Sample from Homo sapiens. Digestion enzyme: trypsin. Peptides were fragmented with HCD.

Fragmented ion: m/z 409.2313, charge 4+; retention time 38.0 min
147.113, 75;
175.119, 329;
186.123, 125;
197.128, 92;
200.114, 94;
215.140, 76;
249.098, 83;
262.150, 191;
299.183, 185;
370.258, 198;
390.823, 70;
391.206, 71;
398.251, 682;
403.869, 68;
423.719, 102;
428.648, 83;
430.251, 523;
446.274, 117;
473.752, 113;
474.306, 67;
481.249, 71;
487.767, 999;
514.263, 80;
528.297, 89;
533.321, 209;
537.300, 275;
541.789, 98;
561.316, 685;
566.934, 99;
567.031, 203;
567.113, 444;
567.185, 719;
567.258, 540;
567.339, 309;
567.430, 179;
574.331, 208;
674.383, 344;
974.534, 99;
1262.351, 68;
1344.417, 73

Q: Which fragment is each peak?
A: y1+ (147.113), GK internal (186.123), b1+ (200.114), b2+ (299.183), a3+ (370.258), b3+ (398.251), y7++ (430.251), y8++ (487.767), y9-H2O++ (528.297), a4+ (533.321), y9++ (537.300), b4+ (561.316), y5+ (674.383), y8+ (974.534)

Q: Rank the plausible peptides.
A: (carb)-RVVYVDGKEEIRK - 99%

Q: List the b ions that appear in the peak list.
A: b1, b2, b3 and b4.